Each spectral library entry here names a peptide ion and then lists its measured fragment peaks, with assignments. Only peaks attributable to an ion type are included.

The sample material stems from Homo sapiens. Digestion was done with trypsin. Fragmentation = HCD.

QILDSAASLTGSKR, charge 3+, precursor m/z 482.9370
101.072 81 a1
131.082 84 int. SA-CO
159.077 151 int. SA
173.129 98 int. SL-CO
175.120 338 y1
183.113 141 int. SL-H2O
201.124 188 int. SL
214.156 413 a2
224.139 143 y4++
229.119 183 int. LD
230.116 69 int. SAA
242.151 92 b2
256.094 158 int. DSA-H2O
274.104 88 int. DSA
274.662 147 y5++
331.203 90 y6++
345.141 74 int. DSAA
374.720 162 y7++
410.239 204 y8++
445.757 122 y9++
447.268 453 y4
452.251 107 b4-H2O
476.935 86 p-H2O+++
477.266 115 p-NH3+++
489.275 292 y10++
537.783 87 y11-H2O++
539.289 116 b5-H2O
546.788 272 y11++
547.291 274 y11++ iso1
548.317 999 y5
603.328 141 y12++
610.322 187 b6-H2O
661.401 304 y6
681.359 175 b7-H2O
748.433 583 y7
768.395 134 b8-H2O
819.469 325 y8
977.541 102 y10
How sure: 0.99

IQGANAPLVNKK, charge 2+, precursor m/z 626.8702
129.102 68 y1-H2O
130.086 26 y1-NH3
147.112 51 y1
186.087 52 int. QG
214.154 32 a2
225.122 158 b2-NH3
242.149 385 b2
243.108 24 int. GAN
257.123 40 int. QGA
275.207 39 y2
299.170 149 b3
310.210 20 int. PLV
314.145 42 int. GANA
342.212 38 a4
370.208 44 b4
372.221 26 y3-NH3
389.249 148 y3
424.254 31 int. PLVN
467.225 42 b5-NH3
484.251 20 b5
488.317 70 y4
506.299 84 y10++
527.294 17 a6
538.264 27 b6-NH3
552.351 71 int. PLVNK
555.287 39 b6
561.818 303 y11-NH3++
570.330 136 y11++
618.359 62 p-NH3++
681.431 35 y6-NH3
698.453 429 y6
769.489 142 y7
866.509 42 y8-NH3
883.531 213 y8
954.570 78 y9
994.566 86 y10-NH3
1011.591 999 y10
1122.633 40 y11-NH3
How sure: 0.99

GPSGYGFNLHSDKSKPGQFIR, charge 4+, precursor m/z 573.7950
101.072 111 Q immonium
110.072 467 H immonium
120.081 825 F immonium
127.087 695 a2
136.076 891 Y immonium
155.082 375 b2
158.093 74 y1-NH3
175.119 316 y1
177.103 108 int. GF-CO
193.098 171 int. GY-CO
205.098 71 int. GF
214.119 65 a3
216.135 88 int. KS
221.093 65 int. GY
224.104 64 b3-H2O
225.100 67 int. HS
242.113 72 b3
283.142 79 int. PGQ
319.140 121 int. GFN
359.206 164 y6++
620.354 218 y5
631.850 75 y11++
691.374 66 y12-H2O++
700.377 269 y12++
717.405 999 y6
813.944 82 y14++
845.503 93 y7
915.987 93 y16++
932.534 148 y8
1060.625 81 y9
1175.666 69 y10
1262.691 98 y11
How sure: 0.99

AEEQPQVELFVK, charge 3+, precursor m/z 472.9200
120.081 347 F immonium
129.103 650 y1-H2O
130.087 267 y1-NH3
147.113 488 y1
173.092 634 a2
198.125 63 int. QP-CO
201.088 831 b2
201.124 55 int. VE-CO
219.150 61 int. FV-CO
226.119 859 int. QP
229.120 63 int. VE
240.098 537 int. EQ-H2O
246.182 242 y2
247.145 56 int. FV
258.109 617 int. EQ
261.160 135 int. LF
312.120 55 b3-H2O
325.188 142 int. PQV
330.131 361 b3
342.204 131 int. VEL
372.192 126 int. ELF-H2O
390.205 55 int. ELF
393.251 294 y3
440.179 60 b4-H2O
454.231 61 int. PQVE
458.188 719 b4
489.273 165 int. VELF
506.335 636 y4
555.246 65 b5
617.367 159 y5-H2O
635.378 999 y5
734.446 976 y6
845.475 158 y7-NH3
959.562 146 y8
How sure: 0.99

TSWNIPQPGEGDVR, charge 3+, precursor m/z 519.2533
155.081 34 int. PG
159.091 108 W immonium
161.092 56 a2
175.119 65 y1
189.087 45 b2
198.123 63 int. PQ-CO
200.139 30 int. NI-CO
226.118 299 int. PQ
228.134 21 int. NI
274.187 567 y2
301.128 167 int. WN
357.154 52 b3-H2O
365.179 221 y7++
375.166 24 b3
388.159 35 int. SWN
414.211 42 int. WNI
446.235 104 y4
456.171 101 int. PGEGD
469.221 64 y9-NH3++
471.196 52 b4-H2O
477.734 30 y9++
489.208 177 b4
557.271 50 y5-H2O
574.297 62 a5
575.278 67 y5
584.281 67 b5-H2O
585.268 100 b5-NH3
602.292 231 b5
632.298 208 y6
699.345 36 b6
711.343 21 y7-H2O
712.323 28 y7-NH3
729.350 999 y7
840.382 67 y8-NH3
857.405 20 y8
954.461 86 y9
How sure: 0.99

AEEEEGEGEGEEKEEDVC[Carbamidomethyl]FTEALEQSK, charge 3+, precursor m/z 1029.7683
120.081 115 F immonium
129.102 342 y1-H2O
133.043 156 C(cam) immonium
147.113 166 y1
173.092 781 a2
187.071 226 int. EG
201.087 999 b2
213.087 161 int. TE-H2O
231.098 189 int. TE
234.145 430 y2
241.082 443 int. EE-H2O
244.094 157 int. GEG
258.109 123 int. EQ
259.093 613 int. EE
280.112 116 int. C[Carbamidomethyl]F-CO
298.104 155 int. EEG-H2O
302.135 149 a3
308.107 139 int. C[Carbamidomethyl]F
312.120 105 b3-H2O
316.115 221 int. EEG
330.130 457 b3
345.176 246 y3-NH3
362.204 341 y3
370.124 181 int. EEE-H2O
388.135 212 int. EEE
441.162 120 b4-H2O
459.172 261 b4
473.234 202 y4-H2O
491.246 602 y4
588.214 114 b5
604.330 465 y5
675.368 454 y6
786.392 124 y7-H2O
804.409 299 y7
905.456 431 y8
1052.524 372 y9
1157.498 212 y20++
1195.532 115 y10-NH3
1212.559 582 y10
1306.544 135 y23-NH3++
1311.625 230 y11
1426.648 192 y12
1555.684 119 y13
How sure: 0.99